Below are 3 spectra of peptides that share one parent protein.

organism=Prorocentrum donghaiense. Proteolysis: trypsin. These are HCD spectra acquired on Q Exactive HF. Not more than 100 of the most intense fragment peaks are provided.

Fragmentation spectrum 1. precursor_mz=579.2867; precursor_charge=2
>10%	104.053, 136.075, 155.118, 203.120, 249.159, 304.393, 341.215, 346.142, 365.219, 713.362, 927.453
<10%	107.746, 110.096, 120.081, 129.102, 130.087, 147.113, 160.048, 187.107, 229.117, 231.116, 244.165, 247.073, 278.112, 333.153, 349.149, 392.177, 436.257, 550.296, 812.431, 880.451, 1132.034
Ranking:
- VMDVYNAFAK (99%)
Fragment assignments:
- M immonium, 104.053
- F immonium, 120.081
- y1-18, 129.102
- y1-17, 130.087
- Y immonium, 136.075
- y1, 147.113
- a2, 203.120
- b2, 231.116
- internal MD, 247.073
- internal YN, 278.112
- internal NAF, 333.153
- b3, 346.142
- internal YNA, 349.149
- y3, 365.219
- y4, 436.257
- y5, 550.296
- y6, 713.362
- y7, 812.431
- y8, 927.453

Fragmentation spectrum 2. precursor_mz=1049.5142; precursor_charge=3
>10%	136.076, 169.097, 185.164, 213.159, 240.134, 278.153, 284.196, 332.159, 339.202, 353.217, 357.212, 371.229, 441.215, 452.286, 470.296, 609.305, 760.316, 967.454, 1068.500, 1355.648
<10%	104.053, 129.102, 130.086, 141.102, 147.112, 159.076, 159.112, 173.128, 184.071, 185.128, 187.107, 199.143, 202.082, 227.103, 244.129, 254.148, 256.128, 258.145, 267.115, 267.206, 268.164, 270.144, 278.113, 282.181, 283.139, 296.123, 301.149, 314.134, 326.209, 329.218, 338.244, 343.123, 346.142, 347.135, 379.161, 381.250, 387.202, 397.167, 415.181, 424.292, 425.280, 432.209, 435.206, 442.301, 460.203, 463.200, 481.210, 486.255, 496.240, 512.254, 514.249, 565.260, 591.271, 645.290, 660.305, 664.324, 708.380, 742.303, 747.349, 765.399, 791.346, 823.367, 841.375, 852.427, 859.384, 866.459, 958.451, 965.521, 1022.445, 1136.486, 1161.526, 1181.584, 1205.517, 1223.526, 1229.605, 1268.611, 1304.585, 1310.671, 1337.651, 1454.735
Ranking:
- VIASVPESTVMDVYNSVSSITDSGVPAYMK (99%)
Fragment assignments:
- M immonium, 104.053
- y1-18, 129.102
- y1-17, 130.086
- Y immonium, 136.076
- internal PA-28, 141.102
- y1, 147.112
- internal AS, 159.076
- internal SV-28, 159.112
- internal PA, 169.097
- internal NS-18, 184.071
- internal IA, 185.128
- a2, 185.164
- internal SV, 187.107
- internal NS, 202.082
- b2, 213.159
- internal PE, 227.103
- internal ASV-18, 240.134
- internal SGV, 244.129
- internal GVP, 254.148
- internal ASV, 258.145
- internal VPA, 268.164
- internal YN, 278.113
- y2, 278.153
- internal NSV-18, 283.139
- b3, 284.196
- internal PES-18, 296.123
- internal NSV, 301.149
- internal PES, 314.134
- internal PAY, 332.159
- internal VMD, 346.142
- b4-18, 353.217
- b4, 371.229
- internal PEST, 415.181
- y3, 441.215
- a5, 442.301
- b5-18, 452.286
- internal PAYM, 463.200
- b5, 470.296
- y4, 512.254
- internal PESTV, 514.249
- y5, 609.305
- internal PESTVM, 645.290
- y6, 708.380
- y7, 765.399
- y8, 852.427
- b9-18, 866.459
- b10-18, 965.521
- y9, 967.454
- y10, 1068.500
- y11, 1181.584
- b12, 1229.605
- y12, 1268.611
- b13-18, 1310.671
- y13, 1355.648

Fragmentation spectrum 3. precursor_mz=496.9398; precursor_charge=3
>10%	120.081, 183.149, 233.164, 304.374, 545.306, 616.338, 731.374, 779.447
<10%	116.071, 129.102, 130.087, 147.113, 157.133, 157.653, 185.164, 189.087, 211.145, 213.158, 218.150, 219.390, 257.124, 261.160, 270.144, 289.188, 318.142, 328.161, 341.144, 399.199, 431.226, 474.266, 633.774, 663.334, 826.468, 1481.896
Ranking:
- LFSTVDPLAANAAAK (99%)
Fragment assignments:
- F immonium, 120.081
- y1-18, 129.102
- y1-17, 130.087
- y1, 147.113
- internal PL-28, 183.149
- internal ST, 189.087
- internal PL, 211.145
- y2, 218.150
- a2, 233.164
- internal AAN, 257.124
- b2, 261.160
- y3, 289.188
- internal AANA, 328.161
- b4-18, 431.226
- y5, 474.266
- y6, 545.306
- y7, 616.338
- b6, 663.334
- y9, 826.468

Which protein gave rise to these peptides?
Peridinin-chlorophyll a-binding protein (PCP, A0A2U8YM09).

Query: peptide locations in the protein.
VIASVPESTVMDVYNSVSSITDSGVPAYMK (148-177), VMDVYNAFAK (319-328), LFSTVDPLAANAAAK (338-352).

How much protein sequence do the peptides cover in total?
The covered part amounts to 55 of 365 residues (15%).